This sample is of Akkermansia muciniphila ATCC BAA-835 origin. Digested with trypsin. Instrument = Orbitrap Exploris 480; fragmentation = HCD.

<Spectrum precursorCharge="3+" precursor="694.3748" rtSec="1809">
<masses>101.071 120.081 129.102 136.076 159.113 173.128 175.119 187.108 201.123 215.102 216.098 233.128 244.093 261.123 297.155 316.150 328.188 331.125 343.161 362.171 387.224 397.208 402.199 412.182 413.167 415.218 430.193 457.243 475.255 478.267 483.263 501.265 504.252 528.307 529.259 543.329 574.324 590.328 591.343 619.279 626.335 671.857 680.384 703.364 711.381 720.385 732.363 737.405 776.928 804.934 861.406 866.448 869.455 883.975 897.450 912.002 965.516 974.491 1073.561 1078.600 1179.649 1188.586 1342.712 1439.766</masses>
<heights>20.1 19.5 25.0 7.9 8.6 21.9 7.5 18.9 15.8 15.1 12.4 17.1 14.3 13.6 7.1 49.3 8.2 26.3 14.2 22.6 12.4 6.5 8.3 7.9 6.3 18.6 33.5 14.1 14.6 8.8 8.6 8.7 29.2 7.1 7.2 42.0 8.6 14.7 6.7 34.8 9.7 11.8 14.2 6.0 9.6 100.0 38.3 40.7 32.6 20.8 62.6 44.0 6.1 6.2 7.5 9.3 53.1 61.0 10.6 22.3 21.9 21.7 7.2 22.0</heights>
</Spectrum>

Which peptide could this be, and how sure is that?
VSQDVLPYTIVEGHPAVTR
Estimated probability: 0.99

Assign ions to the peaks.
101.071 (imm. Q) | 136.076 (imm. Y) | 159.113 (a2) | 175.119 (y1) | 187.108 (b2) | 215.102 (int DV) | 216.098 (int SQ) | 233.128 (int PY-CO) | 244.093 (int QD) | 261.123 (int PY) | 297.155 (b3-H2O) | 328.188 (int DVL) | 331.125 (int SQD) | 343.161 (int QDV) | 362.171 (int PYT) | 402.199 (a4) | 412.182 (b4-H2O) | 413.167 (b4-NH3) | 430.193 (b4) | 475.255 (int LPYT) | 483.263 (y9^2) | 501.265 (a5) | 529.259 (b5) | 543.329 (y5) | 574.324 (int PYTIV) | 590.328 (y11^2) | 671.857 (y12^2) | 680.384 (y6) | 703.364 (int PYTIVE) | 711.381 (y13-H2O^2) | 720.385 (y13^2) | 737.405 (y7) | 776.928 (y14^2) | 866.448 (y8) | 883.975 (y16^2) | 965.516 (y9) | 1078.600 (y10) | 1179.649 (y11) | 1342.712 (y12) | 1439.766 (y13)
Probable second peptide in the scan: SLDVLEIDGASNR, 2+, precursor 694.85. Ions: 201.123 (b2) | 316.150 (b3) | 415.218 (b4) | 504.252 (y5) | 619.279 (y6) | 732.363 (y7) | 861.406 (y8) | 974.491 (y9) | 1073.561 (y10) | 1188.586 (y11)